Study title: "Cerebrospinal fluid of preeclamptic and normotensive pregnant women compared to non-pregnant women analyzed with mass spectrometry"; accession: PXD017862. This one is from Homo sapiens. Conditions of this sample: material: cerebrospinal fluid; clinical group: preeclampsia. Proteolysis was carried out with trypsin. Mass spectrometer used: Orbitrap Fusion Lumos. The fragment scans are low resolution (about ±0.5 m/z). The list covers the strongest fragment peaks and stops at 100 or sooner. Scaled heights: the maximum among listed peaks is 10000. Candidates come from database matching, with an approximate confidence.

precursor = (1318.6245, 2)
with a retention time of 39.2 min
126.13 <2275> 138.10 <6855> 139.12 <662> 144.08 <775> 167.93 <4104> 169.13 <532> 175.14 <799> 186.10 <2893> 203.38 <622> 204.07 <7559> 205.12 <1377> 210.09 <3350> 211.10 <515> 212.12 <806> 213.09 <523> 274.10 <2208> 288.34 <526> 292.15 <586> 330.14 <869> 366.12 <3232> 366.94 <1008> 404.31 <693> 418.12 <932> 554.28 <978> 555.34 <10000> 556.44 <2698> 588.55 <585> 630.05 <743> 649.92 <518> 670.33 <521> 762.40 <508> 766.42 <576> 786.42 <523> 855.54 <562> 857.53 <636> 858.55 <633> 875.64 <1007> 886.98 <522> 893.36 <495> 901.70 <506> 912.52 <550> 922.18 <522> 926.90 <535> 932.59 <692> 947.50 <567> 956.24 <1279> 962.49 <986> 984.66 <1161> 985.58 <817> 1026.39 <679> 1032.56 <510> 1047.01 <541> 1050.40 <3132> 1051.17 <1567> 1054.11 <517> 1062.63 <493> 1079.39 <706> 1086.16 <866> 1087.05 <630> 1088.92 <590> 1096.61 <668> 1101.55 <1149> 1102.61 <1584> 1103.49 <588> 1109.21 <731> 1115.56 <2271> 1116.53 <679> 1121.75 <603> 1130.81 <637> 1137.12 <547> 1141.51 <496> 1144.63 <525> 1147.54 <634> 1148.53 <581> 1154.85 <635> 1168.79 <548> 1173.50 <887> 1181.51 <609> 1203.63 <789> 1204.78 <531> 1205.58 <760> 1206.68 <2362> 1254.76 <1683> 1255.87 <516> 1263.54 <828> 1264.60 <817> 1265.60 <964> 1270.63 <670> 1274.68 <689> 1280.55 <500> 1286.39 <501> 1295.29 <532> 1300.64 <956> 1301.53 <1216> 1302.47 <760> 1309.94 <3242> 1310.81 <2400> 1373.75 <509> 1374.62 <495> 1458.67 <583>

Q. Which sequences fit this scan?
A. KPSQLSSFSWDNC[Carbamidomethyl]DEGKDPAVIR
Certainty: 0.99

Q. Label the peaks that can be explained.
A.
ion	m/z
y5	555.34
p-H2O²⁺	1309.94
y5 13C	556.44
y22²⁺	1254.76
y9	984.66
b8	875.64
b9	962.49
b5	554.28
b11	1263.54
y9 13C	985.58
b11 13C	1264.60
y1	175.14
b8-H2O	857.53
y8	855.54
y2	288.34
y6	670.33
y12	1373.75
y12 13C	1374.62